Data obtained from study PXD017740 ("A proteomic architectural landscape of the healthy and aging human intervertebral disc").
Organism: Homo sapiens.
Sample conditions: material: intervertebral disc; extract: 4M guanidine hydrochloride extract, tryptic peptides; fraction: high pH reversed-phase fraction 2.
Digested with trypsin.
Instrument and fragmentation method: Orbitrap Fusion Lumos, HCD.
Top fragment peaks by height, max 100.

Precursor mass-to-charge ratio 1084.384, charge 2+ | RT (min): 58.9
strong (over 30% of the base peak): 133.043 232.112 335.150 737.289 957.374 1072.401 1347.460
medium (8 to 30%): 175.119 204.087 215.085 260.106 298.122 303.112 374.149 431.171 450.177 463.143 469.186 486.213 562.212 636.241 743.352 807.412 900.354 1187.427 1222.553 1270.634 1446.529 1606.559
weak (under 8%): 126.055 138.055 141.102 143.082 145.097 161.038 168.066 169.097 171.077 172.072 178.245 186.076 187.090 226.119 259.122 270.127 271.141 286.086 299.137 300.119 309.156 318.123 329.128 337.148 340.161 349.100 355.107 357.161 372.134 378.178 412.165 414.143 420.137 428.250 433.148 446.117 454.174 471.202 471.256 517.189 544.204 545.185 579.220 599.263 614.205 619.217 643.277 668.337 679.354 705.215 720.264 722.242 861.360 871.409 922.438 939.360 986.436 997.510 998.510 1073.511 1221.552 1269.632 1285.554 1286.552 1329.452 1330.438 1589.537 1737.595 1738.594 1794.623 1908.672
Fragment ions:
mz,ion
133.04,a1
172.07,NG internal
175.12,y1
232.11,a2
260.11,b2
271.14,VNG internal
303.11,NGM internal
318.12,y2-17
335.15,y2
349.10,GMC[Carbamidomethyl] internal
374.15,b3
414.14,b4-17
420.14,C[Carbamidomethyl]VC[Carbamidomethyl] internal
431.17,b4
433.15,y3-17
450.18,y3
463.14,NGMC[Carbamidomethyl] internal
544.20,b5-18
545.19,b5-17
562.21,b5
579.22,y4
619.22,y5-17
636.24,y5
705.22,b6-17
720.26,y6-17
722.24,b6
737.29,y6
900.35,y7
939.36,y8-18
957.37,y8
1072.40,y9
1187.43,y10
1329.45,y11-18
1330.44,y11-17
1347.46,y11
1446.53,y12
1589.54,b14
1606.56,y13
1737.60,y14
1738.59,y14 13C
1794.62,y15
1908.67,y16
First choice: C[Carbamidomethyl]VNGMC[Carbamidomethyl]VC[Carbamidomethyl]DDGYTGEDC[Carbamidomethyl]R (confident)
PTMs: carbamidomethylation on C1, carbamidomethylation on C6, carbamidomethylation on C8 and carbamidomethylation on C17; Calculated monoisotopic mass: 2166.7533 Da; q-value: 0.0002; Protein: Tenascin (TNC, P24821); Residues: 480-497; Species: Homo sapiens; Neutral mass: 2166.753 Da; Order not fixed by the main ion series: C1-V2